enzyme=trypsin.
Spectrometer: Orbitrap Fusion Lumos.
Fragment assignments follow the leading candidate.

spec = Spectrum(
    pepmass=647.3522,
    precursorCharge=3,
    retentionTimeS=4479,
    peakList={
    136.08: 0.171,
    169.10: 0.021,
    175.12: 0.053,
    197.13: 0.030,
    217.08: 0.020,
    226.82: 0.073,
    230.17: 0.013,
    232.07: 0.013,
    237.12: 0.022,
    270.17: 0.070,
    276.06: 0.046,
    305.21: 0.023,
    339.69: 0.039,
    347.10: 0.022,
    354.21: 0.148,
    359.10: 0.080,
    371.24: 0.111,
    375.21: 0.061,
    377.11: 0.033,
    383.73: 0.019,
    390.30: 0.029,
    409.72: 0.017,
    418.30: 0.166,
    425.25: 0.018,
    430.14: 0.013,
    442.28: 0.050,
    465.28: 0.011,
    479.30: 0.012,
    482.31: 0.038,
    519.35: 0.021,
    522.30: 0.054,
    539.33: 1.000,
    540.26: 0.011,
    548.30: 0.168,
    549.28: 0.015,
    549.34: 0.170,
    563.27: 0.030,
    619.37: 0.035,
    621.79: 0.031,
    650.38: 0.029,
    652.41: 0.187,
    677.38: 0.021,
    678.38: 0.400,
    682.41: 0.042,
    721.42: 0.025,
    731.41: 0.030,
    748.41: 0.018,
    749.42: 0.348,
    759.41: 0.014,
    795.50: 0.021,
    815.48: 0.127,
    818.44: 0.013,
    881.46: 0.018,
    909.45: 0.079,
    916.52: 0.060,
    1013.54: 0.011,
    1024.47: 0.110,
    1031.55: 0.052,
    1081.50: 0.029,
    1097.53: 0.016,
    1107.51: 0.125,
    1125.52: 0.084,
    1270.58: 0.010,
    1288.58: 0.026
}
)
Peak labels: 136.08 imm. Y, 175.12 y1, 305.21 intact tag, 390.30 a1, 418.30 b1, 465.28 y4-NH3, 482.31 y4, 519.35 b2, 682.41 b3, 759.41 y6, 795.50 b4
ID: [+304.2071]-ITYLEQENYPPLR, 0.90
Modifications: a TMTpro tag on the N-terminus
Chemical formula: C83[13C]7H139N19[15N]2O26
Monoisotopic mass: 1939.0376 Da
Precursor mass error: -1.4 ppm
Bond coverage: 7 of 12
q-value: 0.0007
Observed mass: 1939.035 Da
Order not shown by the fragments: E5-E7, N8-Y9, P10-L12